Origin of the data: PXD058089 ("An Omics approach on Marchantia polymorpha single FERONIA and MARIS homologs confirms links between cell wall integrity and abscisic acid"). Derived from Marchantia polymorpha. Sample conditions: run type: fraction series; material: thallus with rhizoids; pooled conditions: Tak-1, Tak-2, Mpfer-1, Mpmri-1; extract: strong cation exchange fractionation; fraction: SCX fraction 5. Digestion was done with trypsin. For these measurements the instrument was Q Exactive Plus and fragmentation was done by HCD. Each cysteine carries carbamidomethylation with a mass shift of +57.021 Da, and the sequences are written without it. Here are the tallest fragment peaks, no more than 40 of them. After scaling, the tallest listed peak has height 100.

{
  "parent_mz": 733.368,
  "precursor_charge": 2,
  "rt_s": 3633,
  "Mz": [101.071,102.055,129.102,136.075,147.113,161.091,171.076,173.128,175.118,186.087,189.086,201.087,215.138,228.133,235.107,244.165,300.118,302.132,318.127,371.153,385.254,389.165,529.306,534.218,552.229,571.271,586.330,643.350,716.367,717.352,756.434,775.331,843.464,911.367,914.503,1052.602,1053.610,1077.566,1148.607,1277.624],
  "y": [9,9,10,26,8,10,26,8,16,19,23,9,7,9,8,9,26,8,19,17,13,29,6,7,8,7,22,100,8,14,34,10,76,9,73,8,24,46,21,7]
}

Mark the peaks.
y1 at 175.118 | y3 at 385.254 | y5 at 529.306 | y6 at 586.330 | y7 at 643.350 | y8 at 756.434 | y9 at 843.464 | y10 at 914.503 | y11 at 1077.566 | y12 at 1148.607 | b2 at 189.086 | b3 at 318.127 | b4 at 389.165 | b5 at 552.229 | b2-H2O at 171.076 | b3-H2O at 300.118 | b4-H2O at 371.153 | b5-H2O at 534.218 | a2 at 161.091 | internal-EA at 201.087 | internal-IGG at 228.133 | internal-AY at 235.107 | internal-TEA at 302.132 | immonium E at 102.055 | immonium Y at 136.075

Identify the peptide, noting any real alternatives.
STEAYASIGGGSPLR (99%)